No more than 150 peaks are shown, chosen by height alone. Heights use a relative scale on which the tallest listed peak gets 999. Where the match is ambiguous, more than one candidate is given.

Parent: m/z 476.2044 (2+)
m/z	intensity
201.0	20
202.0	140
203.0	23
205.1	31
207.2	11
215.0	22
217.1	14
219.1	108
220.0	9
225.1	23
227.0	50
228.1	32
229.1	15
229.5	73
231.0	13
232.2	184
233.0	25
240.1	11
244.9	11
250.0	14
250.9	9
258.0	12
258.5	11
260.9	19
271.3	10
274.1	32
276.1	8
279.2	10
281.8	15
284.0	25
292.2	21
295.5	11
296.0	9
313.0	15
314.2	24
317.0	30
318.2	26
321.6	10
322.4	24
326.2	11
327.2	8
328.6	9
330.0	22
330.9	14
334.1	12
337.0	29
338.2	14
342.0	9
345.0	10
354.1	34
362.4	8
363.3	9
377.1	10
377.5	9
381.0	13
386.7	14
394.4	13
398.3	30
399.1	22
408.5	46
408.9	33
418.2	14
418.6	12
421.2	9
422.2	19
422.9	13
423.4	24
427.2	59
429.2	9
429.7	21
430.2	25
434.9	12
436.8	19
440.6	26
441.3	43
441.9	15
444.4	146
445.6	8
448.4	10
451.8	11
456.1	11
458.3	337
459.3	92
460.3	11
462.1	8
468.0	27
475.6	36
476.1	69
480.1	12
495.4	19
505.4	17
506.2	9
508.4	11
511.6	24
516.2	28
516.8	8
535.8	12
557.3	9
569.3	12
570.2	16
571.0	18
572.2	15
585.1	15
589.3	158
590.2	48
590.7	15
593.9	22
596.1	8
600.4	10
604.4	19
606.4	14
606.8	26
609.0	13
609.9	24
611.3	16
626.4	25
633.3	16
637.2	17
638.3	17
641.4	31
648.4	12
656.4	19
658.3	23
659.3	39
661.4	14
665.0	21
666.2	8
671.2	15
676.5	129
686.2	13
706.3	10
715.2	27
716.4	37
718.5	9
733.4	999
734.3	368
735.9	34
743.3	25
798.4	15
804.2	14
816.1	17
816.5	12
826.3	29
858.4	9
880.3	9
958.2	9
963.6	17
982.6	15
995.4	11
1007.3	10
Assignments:
232.2 y2 +GR
458.3 y4 +PE
589.3 y5 +M
676.5 y6 +S
733.4 y7 +G
219.1 b2 +AM(ox)
658.3 y6-H2O
716.4 y7-NH3
202.0 b2-NH3
459.3 y4 M+1
590.2 y5 M+1
734.3 y7 M+1
Suggested sequence: AM(ox)GSMPEGR (prob. 99%)
PTMs: oxidation on M2; Share of listed intensity explained: 50%; Backbone bonds with an ion: 5 of 8; Measured neutral mass: 950.394 Da; Stretches of unproven order: A1-M2, P6-E7, G8-R9

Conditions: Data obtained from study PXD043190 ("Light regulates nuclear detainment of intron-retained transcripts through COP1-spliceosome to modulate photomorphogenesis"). Taxon: Arabidopsis thaliana. Sample conditions: genotype: DCS6 overexpression (YFP tag); treatment: immunoprecipitation bait DCS6 (YFP tag). Digest: trypsin. Instrument and fragmentation method: Orbitrap Fusion, HCD. Low-resolution MS/MS; allow 0.5 m/z on fragment masses.